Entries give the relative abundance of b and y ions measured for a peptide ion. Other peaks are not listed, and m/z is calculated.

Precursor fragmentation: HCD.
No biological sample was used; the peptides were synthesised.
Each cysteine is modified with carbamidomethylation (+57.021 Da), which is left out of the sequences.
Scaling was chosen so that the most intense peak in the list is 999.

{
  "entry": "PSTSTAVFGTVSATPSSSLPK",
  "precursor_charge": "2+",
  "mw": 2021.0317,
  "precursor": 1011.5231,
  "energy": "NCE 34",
  "mz": [715.398,244.166,1378.721,1231.653,545.257,644.325,286.140,974.515,147.113,616.330,816.446,1477.790,185.092,1073.584,1174.631,887.483,373.172,357.250,1548.827,474.219,444.282,531.314],
  "ab": [999,923,808,685,570,565,512,487,453,342,278,241,236,202,192,190,188,144,124,115,88,86],
  "ion": ["y7","y2","y14","y13","b6","b7","b3","y10","y1","y13²⁺","y8","y15","b2","y11","y12","y9","b4","y3","y16","b5","y4","y5"]
}

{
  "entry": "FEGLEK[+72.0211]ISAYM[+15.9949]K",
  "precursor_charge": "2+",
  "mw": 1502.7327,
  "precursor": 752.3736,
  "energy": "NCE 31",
  "mz": [334.140,615.281,277.118,294.148,147.113,728.365,447.224,1227.629,1057.523,928.481,528.249,457.212,1170.608,976.499,679.321,1210.599,585.807,488.753,529.265,889.467,678.839],
  "ab": [999,852,795,791,634,599,420,400,313,304,262,223,162,92,90,53,45,26,23,16,14],
  "ion": ["b3","y5","b2","y2","y1","y6","b4","y10","y8","y7","y4","y3","y9","b8","b11²⁺","b10","y9²⁺","b8²⁺","y8²⁺","b7","y11²⁺"]
}

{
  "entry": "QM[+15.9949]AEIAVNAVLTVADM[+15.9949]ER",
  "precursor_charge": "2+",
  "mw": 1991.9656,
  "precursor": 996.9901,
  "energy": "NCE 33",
  "mz": [175.119,1234.610,950.461,837.377,1049.530,1404.715,637.261,1333.678,1120.567,304.162,566.224,736.329,451.197],
  "ab": [999,660,472,468,438,420,337,279,244,240,164,129,115],
  "ion": ["y1","y11","y8","y7","y9","y13","y5","y12","y10","y2","y4","y6","y3"]
}

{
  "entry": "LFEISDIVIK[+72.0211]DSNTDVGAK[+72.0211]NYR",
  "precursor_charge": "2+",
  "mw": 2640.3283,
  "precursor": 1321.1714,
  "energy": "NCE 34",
  "mz": [879.468,390.202,1411.645,1611.761,1296.618,780.400,261.160,1724.845,705.345,175.119,452.225,652.341,994.495,1823.913,503.286,818.429,1209.586,1095.543,1095.562,917.498,995.504],
  "ab": [999,830,815,757,738,678,624,556,409,384,344,289,259,258,199,181,151,134,134,132,121],
  "ion": ["y7","b3","y12","y13","y11","y6","b2","y14","b6","y1","y3","y4","y8","y15","b4","b7","y10","y9","b19²⁺","b8","b18²⁺"]
}

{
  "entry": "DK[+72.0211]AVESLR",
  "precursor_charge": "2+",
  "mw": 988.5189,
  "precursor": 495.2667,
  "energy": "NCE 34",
  "mz": [674.383,603.346,316.150,504.278,387.187,375.235,175.119,288.203,437.753],
  "ab": [999,402,262,245,186,157,121,20,17],
  "ion": ["y6","y5","b2","y4","b3","y3","y1","y2","y7²⁺"]
}

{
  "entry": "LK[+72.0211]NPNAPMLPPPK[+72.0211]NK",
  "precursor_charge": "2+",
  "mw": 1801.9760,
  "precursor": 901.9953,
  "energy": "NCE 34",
  "mz": [752.430,314.207,655.377,1245.666,428.250,558.325,147.113,1093.607,710.383,261.156],
  "ab": [999,329,278,252,229,124,124,121,71,48],
  "ion": ["y6","b2","y5","b11","b3","y4","y1","y9","b6","y2"]
}

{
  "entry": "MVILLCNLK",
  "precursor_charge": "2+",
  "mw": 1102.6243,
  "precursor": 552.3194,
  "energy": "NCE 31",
  "mz": [231.116,873.523,760.439,534.270,647.354,344.200,147.113,374.240,260.197,972.591,730.399,324.181,457.284],
  "ab": [999,795,604,582,499,195,178,177,90,53,40,31,23],
  "ion": ["b2","y7","y6","y4","y5","b3","y1","y3","y2","y8","b6","y5²⁺","b4"]
}

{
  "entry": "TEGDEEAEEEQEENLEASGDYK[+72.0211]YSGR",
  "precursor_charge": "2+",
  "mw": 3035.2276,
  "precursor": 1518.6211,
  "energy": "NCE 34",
  "mz": [845.415,1175.533,1104.496,319.172,482.236,1017.464,1304.575,682.352,403.146,732.268,661.231,232.140,231.098,1531.702,1417.659],
  "ab": [999,939,937,914,843,627,611,458,305,251,247,243,235,191,189],
  "ion": ["y6","y10","y9","y3","y4","y8","y11","y5","b4","b7","b6","y2","b2","y13","y12"]
}

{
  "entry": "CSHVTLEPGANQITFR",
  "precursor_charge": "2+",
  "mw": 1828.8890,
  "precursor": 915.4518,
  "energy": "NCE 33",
  "mz": [1003.532,1346.706,385.129,1132.575,175.119,1445.775,1245.659,484.197,827.372,585.245,906.479,423.235,698.329],
  "ab": [999,664,537,380,281,264,228,228,129,90,67,65,58],
  "ion": ["y9","y12","b3","y10","y1","y13","y11","b4","b7","b5","y8","y3","b6"]
}

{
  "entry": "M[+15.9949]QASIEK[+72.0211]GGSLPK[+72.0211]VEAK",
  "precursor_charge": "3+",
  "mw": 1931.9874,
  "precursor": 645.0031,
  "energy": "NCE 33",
  "mz": [743.430,1057.589,372.219,347.138,856.514,276.101,676.297,147.113,446.261,218.150,1000.567,858.430,434.170,347.193,943.546,428.761,547.254,438.710,467.221,646.377,876.413,1077.488,893.483,495.732,744.374],
  "ab": [999,250,238,214,202,161,150,141,120,101,100,95,89,67,66,62,59,52,47,44,36,25,19,18,10],
  "ion": ["y6","y10","y6²⁺","b3","y7","b2","b6","y1","y4","y2","y9","b15²⁺","b4","y3","y8","y7²⁺","b5","b7²⁺","b8²⁺","y5","b7","b10","y16²⁺","b9²⁺","b13²⁺"]
}

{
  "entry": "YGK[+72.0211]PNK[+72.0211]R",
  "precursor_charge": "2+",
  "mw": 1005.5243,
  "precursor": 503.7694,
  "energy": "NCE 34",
  "mz": [586.331,843.468,421.208,175.119,786.447,489.278,293.669,393.727,375.235,221.092,422.238],
  "ab": [999,219,195,92,72,51,50,49,44,26,4],
  "ion": ["y4","y6","b3","y1","y5","y3","y4²⁺","y5²⁺","y2","b2","y6²⁺"]
}